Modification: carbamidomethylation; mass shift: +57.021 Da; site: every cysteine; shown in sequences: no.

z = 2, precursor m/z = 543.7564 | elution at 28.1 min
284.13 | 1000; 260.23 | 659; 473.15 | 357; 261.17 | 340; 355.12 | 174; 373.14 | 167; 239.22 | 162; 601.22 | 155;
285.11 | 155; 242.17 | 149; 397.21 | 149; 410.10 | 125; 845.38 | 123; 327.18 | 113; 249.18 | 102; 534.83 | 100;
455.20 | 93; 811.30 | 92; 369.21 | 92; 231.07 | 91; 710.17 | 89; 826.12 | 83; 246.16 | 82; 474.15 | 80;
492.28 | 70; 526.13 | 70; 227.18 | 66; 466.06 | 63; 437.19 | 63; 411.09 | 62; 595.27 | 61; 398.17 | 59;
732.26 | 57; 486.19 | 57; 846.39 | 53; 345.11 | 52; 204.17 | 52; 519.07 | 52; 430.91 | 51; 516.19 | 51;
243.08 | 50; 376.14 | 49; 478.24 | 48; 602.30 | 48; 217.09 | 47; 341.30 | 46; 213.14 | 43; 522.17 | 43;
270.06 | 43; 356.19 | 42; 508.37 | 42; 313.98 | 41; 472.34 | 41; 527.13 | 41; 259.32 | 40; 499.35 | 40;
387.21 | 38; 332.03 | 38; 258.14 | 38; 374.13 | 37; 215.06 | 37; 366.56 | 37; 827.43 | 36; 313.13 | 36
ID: [Gln->pyro-Glu]-QGWMKPDGGK
P(correct): 0.99
Other contenders: nothing close
Precursor error: +1.7 ppm | Intensity explained: 22% | Cleavages seen: 6 of 9 | Neutral mass: 1085.498 Da | Residues whose order the peaks leave open: Q1-W3, G9-K10
Peaks accounted for: 204.17 (y2), 327.18 (a3), 355.12 (b3), 356.19 (b3 M+1), 376.14 (y4), 455.20 (y5-H2O), 473.15 (y5), 474.15 (y5 M+1), 486.19 (b4), 534.83 (p-H2O(2+)), 601.22 (y6), 602.30 (y6 M+1), 732.26 (y7), 826.12 (b7)

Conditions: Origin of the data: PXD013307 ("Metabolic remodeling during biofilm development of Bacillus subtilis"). The sample analysed here came from Bacillus subtilis subsp. subtilis NCIB 3610 = ATCC 6051 = DSM 10. Experimental condition: strain: NCIB 3610; material: pellicle biofilm cells; time: 28 h. Digestion of the proteins employed trypsin. Ion dissociation was performed by HCD. Low-resolution MS/MS; allow 0.5 m/z on fragment masses.